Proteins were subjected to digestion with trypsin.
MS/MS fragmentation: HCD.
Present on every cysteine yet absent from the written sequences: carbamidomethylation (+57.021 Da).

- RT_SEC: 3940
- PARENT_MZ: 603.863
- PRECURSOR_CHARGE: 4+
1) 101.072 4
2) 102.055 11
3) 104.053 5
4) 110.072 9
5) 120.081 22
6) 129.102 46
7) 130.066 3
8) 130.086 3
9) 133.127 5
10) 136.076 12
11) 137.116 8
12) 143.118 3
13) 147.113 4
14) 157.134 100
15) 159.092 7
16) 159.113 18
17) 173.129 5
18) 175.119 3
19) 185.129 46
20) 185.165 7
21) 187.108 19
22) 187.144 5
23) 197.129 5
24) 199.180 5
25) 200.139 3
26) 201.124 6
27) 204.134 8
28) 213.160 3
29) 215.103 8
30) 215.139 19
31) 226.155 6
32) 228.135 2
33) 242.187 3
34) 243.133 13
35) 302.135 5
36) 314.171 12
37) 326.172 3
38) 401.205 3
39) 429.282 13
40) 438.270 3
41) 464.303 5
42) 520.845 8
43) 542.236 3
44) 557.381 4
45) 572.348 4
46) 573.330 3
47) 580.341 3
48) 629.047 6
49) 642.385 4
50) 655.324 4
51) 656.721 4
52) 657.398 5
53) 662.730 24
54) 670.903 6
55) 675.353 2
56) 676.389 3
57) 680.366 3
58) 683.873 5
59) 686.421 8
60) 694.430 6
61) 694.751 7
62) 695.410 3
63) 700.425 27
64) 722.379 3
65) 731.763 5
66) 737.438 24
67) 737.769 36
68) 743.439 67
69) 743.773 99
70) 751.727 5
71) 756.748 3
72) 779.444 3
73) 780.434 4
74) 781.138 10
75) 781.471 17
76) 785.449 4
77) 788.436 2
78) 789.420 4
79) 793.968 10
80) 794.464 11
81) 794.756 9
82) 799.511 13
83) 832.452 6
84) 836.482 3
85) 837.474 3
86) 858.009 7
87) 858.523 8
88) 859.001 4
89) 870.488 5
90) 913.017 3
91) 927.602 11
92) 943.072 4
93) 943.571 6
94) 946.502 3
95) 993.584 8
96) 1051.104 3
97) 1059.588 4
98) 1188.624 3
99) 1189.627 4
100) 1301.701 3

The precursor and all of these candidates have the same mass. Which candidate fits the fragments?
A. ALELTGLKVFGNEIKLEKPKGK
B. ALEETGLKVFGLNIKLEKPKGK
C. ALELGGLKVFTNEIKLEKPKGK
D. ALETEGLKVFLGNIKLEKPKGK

A, ALELTGLKVFGNEIKLEKPKGK.

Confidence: very strong
Marked peaks: E immonium at 102.055; F immonium at 120.081; y1-H2O at 129.102; y1-NH3 at 130.086; y1 at 147.113; a2 at 157.134; b2 at 185.129; y2-NH3 at 187.108; LT-CO internal at 187.144; LT-H2O internal at 197.129; y2 at 204.134; LT internal at 215.139; KP internal at 226.155; LK internal at 242.187; LE internal at 243.133; b3 at 314.171; ELTG internal at 401.205; y4 at 429.282; y8++ at 464.303; y9++ at 520.845; y5 at 557.381; y15+++ at 572.348; y17+++ at 629.047; y11++ at 642.385; y18+++ at 662.730; y12++ at 670.903; y6 at 686.421; y19+++ at 700.425; y20+++ at 743.439; y20+++ 13C at 743.773; y21+++ at 781.138; y21+++ 13C at 781.471; y14-NH3++ at 785.449; y14++ at 793.968; y14++ 13C at 794.464; y7 at 799.511; y15++ at 858.009; y8 at 927.602; y17++ at 943.072; y17++ 13C at 943.571; y18++ at 993.584